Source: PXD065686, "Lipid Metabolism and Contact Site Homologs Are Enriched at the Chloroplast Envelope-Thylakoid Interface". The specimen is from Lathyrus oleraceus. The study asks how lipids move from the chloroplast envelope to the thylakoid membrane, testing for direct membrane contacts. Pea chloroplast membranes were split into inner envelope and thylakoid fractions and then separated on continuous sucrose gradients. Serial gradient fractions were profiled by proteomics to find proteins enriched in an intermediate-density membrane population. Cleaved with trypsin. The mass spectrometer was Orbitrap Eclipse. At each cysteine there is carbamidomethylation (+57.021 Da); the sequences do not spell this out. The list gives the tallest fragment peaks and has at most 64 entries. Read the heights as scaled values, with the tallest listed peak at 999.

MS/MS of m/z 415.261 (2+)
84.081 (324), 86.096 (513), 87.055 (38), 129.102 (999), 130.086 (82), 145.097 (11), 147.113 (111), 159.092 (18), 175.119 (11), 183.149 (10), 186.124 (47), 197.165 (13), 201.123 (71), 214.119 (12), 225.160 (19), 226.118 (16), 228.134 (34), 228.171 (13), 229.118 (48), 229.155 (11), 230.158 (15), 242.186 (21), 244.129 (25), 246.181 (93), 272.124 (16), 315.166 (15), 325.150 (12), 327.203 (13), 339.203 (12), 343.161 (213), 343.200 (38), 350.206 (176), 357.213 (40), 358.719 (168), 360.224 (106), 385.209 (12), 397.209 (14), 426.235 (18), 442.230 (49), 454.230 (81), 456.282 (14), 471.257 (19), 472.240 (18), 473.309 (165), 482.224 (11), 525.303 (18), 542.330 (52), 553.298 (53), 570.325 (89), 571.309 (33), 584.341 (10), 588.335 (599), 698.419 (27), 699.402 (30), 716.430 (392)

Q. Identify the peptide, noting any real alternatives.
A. IKDLNVK
How sure: confident, 99%

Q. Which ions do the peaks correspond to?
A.
imm. K-NH3 84.081
imm. L/I 86.096
imm. N 87.055
y(1)-H2O 129.102
y(1)-NH3 130.086
y(1) 147.113
int(NV-CO) 186.124
int(DL-CO) 201.123
int(NV) 214.119
b(2)-NH3 225.160
int(LN) 228.134
y(2)-H2O 228.171
int(DL) 229.118
y(2)-NH3 229.155
b(2) 242.186
int(KD) 244.129
y(2) 246.181
int(LNV) 327.203
b(3)-H2O 339.203
int(DLN) 343.161
y(3)-NH3 343.200
y(6)-NH3++ 350.206
b(3) 357.213
y(6)++ 358.719
y(3) 360.224
int(DLNV) 442.230
y(4)-NH3 456.282
int(KDLN) 471.257
y(4) 473.309
y(5)-H2O 570.325
y(5)-NH3 571.309
b(5) 584.341
y(5) 588.335
y(6)-H2O 698.419
y(6)-NH3 699.402
y(6) 716.430

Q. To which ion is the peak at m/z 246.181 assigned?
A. Peak at m/z 246.181, assigned y(2): the last 2 residues (VK), charge 1+.